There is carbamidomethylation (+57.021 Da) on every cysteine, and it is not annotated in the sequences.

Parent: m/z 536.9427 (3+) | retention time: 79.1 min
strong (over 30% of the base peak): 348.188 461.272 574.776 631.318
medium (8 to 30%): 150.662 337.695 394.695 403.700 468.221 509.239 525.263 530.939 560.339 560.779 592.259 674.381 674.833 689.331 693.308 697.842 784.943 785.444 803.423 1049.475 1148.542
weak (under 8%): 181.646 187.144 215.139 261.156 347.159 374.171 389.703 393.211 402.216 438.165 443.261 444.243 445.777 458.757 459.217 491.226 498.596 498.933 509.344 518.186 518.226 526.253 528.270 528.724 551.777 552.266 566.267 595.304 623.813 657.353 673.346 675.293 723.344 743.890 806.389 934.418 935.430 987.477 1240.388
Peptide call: TLDDFTLENVLSNK (99%)
PTMs: none; Molecular formula: C70H113N17O26; Precursor mass error: +1.2 ppm; Neutral mass: 1607.806 Da
Ion assignments: 187.144 [a_2], 215.139 [b_2], 261.156 [y_2], 337.695 [y_6(2+)], 348.188 [y_3], 393.211 [y_7-18(2+)], 402.216 [y_7(2+)], 443.261 [y_4-18], 444.243 [y_4-17], 458.757 [y_8(2+)], 461.272 [y_4], 530.939 [precursor-18(3+)], 560.339 [y_5], 592.259 [b_5], 631.318 [y_11-18(2+)], 657.353 [y_6-17], 674.381 [y_6], 675.293 [b_6-18], 689.331 [y_12-17(2+)], 693.308 [b_6], 697.842 [y_12(2+)], 803.423 [y_7], 806.389 [b_7], 935.430 [b_8], 1049.475 [b_9], 1148.542 [b_10]

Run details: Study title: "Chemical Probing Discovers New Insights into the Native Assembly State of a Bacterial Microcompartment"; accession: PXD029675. Biological source: Salmonella enterica subsp. enterica serovar Typhimurium str. LT2. Conditions of this sample: strain: LT2; treatment: DSSO cross-linker. The sample was digested using trypsin. Precursors were fragmented using CID; instrument: Orbitrap Fusion Lumos.